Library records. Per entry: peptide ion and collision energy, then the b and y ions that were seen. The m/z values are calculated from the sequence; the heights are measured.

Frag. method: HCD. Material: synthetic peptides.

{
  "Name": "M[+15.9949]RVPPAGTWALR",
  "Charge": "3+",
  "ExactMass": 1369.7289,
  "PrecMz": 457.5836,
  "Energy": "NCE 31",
  "mz": [403.21, 359.24, 545.32, 703.39, 250.64, 175.12, 774.43, 725.38, 668.35, 288.20, 304.14, 646.37, 871.48, 299.16, 202.11, 826.42, 273.16, 363.19, 500.26, 323.69, 334.68, 484.77, 436.24],
  "ab": [1.00, 0.37, 0.37, 0.32, 0.31, 0.16, 0.16, 0.15, 0.12, 0.09, 0.08, 0.08, 0.08, 0.07, 0.06, 0.05, 0.04, 0.04, 0.04, 0.03, 0.03, 0.03, 0.01],
  "ann": ["b3", "y3", "y4", "y6", "b4^2", "y1", "y7", "b7", "b6", "y2", "b2", "y5", "y8", "b5^2", "b3^2", "b8", "y4^2", "b7^2", "b4", "y5^2", "b6^2", "y9^2", "y8^2"]
}

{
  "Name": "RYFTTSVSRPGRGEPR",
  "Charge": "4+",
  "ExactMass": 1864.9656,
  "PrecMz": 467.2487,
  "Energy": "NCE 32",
  "mz": [467.25, 532.27, 272.17, 175.12, 570.63],
  "ab": [1.00, 0.08, 0.07, 0.02, 0.02],
  "ann": ["y13^3", "b14^3", "y2", "y1", "y15^3"]
}

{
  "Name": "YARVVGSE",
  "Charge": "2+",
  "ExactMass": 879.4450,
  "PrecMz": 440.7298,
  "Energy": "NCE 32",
  "mz": [148.06, 646.37, 589.35, 391.21, 235.09, 733.40, 717.39, 490.28, 292.11, 295.18, 367.20, 245.64],
  "ab": [1.00, 0.84, 0.42, 0.39, 0.35, 0.34, 0.31, 0.28, 0.05, 0.02, 0.02, 0.01],
  "ann": ["y1", "b6", "b5", "b3", "y2", "b7", "y7", "b4", "y3", "b5^2", "b7^2", "b4^2"]
}

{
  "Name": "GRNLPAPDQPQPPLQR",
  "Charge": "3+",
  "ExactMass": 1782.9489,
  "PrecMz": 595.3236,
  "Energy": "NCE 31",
  "mz": [610.37, 609.35, 835.48, 949.48, 821.43, 305.69, 418.24, 513.31, 441.26, 738.43, 175.12, 475.25, 353.70, 269.66, 305.18, 328.17, 523.77, 538.31, 588.31, 1174.60, 1175.62, 257.16, 303.18, 411.22, 416.26, 963.54],
  "ab": [1.00, 0.50, 0.36, 0.26, 0.24, 0.15, 0.10, 0.09, 0.08, 0.05, 0.04, 0.04, 0.03, 0.02, 0.02, 0.02, 0.02, 0.02, 0.02, 0.02, 0.02, 0.01, 0.01, 0.01, 0.01, 0.01],
  "ann": ["y5", "b6", "y7", "b9", "b8", "y5^2", "y7^2", "y4", "b4", "y6", "y1", "b9^2", "b7^2", "b5^2", "b6^2", "b3", "b10^2", "b5", "y10^2", "b11", "y10", "y4^2", "y2", "b8^2", "y3", "y8"]
}

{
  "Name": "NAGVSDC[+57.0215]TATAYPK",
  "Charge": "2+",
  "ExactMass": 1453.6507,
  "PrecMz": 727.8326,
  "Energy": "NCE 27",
  "mz": [1113.49, 243.11, 186.09, 244.17, 1269.58, 342.18, 1026.46, 407.23, 911.43, 1212.56, 751.40, 579.31, 650.35, 478.27, 557.25, 670.81, 147.11, 429.21, 635.29, 456.22, 606.78, 1211.50, 544.24, 1048.44],
  "ab": [1.00, 0.63, 0.54, 0.33, 0.29, 0.20, 0.20, 0.14, 0.14, 0.12, 0.09, 0.08, 0.07, 0.06, 0.04, 0.04, 0.03, 0.03, 0.03, 0.02, 0.02, 0.02, 0.01, 0.01],
  "ann": ["y10", "b3", "b2", "y2", "y12", "b4", "y9", "y3", "y8", "y11", "y7", "y5", "y6", "y4", "y10^2", "y13^2", "y1", "b5", "y12^2", "y8^2", "y11^2", "b12", "b6", "b11"]
}

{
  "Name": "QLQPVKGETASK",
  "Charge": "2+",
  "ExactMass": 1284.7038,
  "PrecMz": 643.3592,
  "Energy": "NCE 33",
  "mz": [916.51, 592.29, 242.15, 370.21, 458.76, 720.39, 234.14, 147.11, 406.23, 1044.57, 819.46, 305.18, 579.33, 522.79, 535.27, 880.49, 1157.65, 570.31, 1139.61],
  "ab": [1.00, 0.24, 0.23, 0.20, 0.18, 0.18, 0.16, 0.11, 0.10, 0.09, 0.06, 0.04, 0.03, 0.02, 0.02, 0.02, 0.02, 0.01, 0.01],
  "ann": ["y9", "y6", "b2", "b3", "y9^2", "y7", "y2", "y1", "y4", "y10", "y8", "y3", "y11^2", "y10^2", "y5", "b8", "y11", "b11^2", "b11"]
}

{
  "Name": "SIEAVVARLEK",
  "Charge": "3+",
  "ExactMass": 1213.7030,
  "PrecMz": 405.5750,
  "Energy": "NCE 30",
  "mz": [715.45, 616.38, 814.51, 201.12, 407.76, 507.80, 358.23, 147.11, 443.28, 545.34, 885.55, 276.16, 308.69, 389.24],
  "ab": [1.00, 0.74, 0.38, 0.33, 0.33, 0.32, 0.23, 0.21, 0.21, 0.11, 0.08, 0.05, 0.02, 0.02],
  "ann": ["y6", "y5", "y7", "b2", "y7^2", "y9^2", "y6^2", "y1", "y8^2", "y4", "y8", "y2", "y5^2", "y3"]
}

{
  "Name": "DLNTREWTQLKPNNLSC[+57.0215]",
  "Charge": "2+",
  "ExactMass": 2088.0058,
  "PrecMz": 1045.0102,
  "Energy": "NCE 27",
  "mz": [704.30, 1385.72, 1257.62, 987.50, 832.40, 912.47, 1016.48, 1144.54, 915.43, 955.99, 855.93, 945.48, 266.08, 600.31, 798.91, 729.35, 741.89, 930.95, 1174.59, 873.93, 1073.54, 179.05, 493.21, 607.25, 1360.67, 1489.71],
  "ab": [1.00, 0.97, 0.28, 0.25, 0.23, 0.14, 0.12, 0.12, 0.09, 0.09, 0.07, 0.06, 0.05, 0.05, 0.05, 0.04, 0.04, 0.04, 0.04, 0.03, 0.03, 0.02, 0.02, 0.02, 0.02, 0.01],
  "ann": ["y6", "b11", "b10", "y16^2", "y7", "b15^2", "b8", "b9", "b7", "b16^2", "b14^2", "y8", "y2", "b5", "b13^2", "b6", "b12^2", "y15^2", "y10", "y14^2", "y9", "y1", "y4", "y5", "y11", "y12"]
}

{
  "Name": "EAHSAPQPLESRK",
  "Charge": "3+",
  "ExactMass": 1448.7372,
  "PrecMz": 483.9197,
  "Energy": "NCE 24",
  "mz": [729.43, 365.22, 519.29, 721.33, 361.17, 496.22, 632.37, 556.81, 409.69, 390.25, 477.77, 593.27, 338.15, 625.34, 297.14, 466.24, 513.29, 425.18],
  "ab": [1.00, 0.74, 0.37, 0.31, 0.23, 0.21, 0.14, 0.11, 0.10, 0.09, 0.09, 0.09, 0.06, 0.06, 0.05, 0.03, 0.03, 0.02],
  "ann": ["y6", "y6^2", "y4", "b7", "b7^2", "b5", "y5", "y10^2", "b8^2", "y3", "y8^2", "b6", "b3", "y11^2", "b6^2", "b9^2", "y9^2", "b4"]
}